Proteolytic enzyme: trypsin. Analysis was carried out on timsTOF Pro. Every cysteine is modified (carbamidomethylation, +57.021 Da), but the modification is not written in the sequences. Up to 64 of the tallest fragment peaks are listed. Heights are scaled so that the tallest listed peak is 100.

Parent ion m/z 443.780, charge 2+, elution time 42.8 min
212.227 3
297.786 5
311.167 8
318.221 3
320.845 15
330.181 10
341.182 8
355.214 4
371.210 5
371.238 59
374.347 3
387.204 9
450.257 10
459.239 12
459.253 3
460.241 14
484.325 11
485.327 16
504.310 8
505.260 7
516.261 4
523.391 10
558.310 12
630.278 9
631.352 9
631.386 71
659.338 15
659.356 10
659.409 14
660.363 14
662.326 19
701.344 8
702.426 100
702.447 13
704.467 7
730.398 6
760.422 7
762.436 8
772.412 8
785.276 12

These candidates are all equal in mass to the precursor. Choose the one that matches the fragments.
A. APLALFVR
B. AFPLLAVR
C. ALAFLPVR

Best fit: C

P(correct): 98%
Ions assigned: 371.238 [y3], 484.325 [y4], 631.386 [y5], 702.426 [y6]